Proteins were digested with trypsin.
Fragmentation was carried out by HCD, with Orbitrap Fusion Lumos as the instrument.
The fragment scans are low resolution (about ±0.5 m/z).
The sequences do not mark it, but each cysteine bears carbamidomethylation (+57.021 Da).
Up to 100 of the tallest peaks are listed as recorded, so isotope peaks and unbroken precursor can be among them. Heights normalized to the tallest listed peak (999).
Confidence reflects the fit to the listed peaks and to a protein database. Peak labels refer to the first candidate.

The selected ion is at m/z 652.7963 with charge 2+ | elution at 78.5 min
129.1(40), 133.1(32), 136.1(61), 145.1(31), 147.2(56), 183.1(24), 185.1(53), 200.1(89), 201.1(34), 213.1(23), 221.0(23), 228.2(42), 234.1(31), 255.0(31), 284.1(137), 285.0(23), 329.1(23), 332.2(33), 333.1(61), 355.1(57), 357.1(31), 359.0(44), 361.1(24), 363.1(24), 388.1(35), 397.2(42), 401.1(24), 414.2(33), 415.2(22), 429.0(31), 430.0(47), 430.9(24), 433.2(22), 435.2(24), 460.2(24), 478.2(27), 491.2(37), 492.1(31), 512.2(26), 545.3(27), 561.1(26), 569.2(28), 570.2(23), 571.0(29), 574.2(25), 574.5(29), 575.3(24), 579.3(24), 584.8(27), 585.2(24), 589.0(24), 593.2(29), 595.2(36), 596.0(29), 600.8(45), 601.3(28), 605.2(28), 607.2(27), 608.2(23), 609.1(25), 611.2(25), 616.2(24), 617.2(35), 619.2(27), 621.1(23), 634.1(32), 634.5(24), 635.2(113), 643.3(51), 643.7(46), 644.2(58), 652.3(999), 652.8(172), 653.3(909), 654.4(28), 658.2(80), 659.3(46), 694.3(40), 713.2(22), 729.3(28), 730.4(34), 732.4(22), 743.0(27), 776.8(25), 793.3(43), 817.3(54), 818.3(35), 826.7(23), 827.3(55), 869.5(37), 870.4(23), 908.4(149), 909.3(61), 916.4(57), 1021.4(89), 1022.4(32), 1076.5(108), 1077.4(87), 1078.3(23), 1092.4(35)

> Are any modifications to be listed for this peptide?
The answer is no.

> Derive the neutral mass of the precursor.
1303.578 Da, obtained as 2 × (m/z − 1.00728).

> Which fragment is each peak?
129.1 y1-18; 147.2 y1; 185.1 a2; 213.1 b2; 234.1 y2; 284.1 b3; 363.1 y3; 397.2 b4; 460.2 y4-18; 478.2 y4; 512.2 b5; 593.2 b6-18; 607.2 y5; 611.2 b6; 644.2 parent-18(2+); 694.3 y6; 793.3 y7; 827.3 b8; 908.4 y8; 909.3 y8 isotope; 1021.4 y9; 1022.4 y9 isotope; 1092.4 y10

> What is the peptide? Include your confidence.
1) DPALDVSEDESK, 99%

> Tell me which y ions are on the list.
y1, y2, y3, y4, y5, y6, y7, y8, y9 and y10.

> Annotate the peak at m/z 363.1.
The peak at m/z 363.1 comes from y3, that is, the last 3 residues (ESK), charge 1+.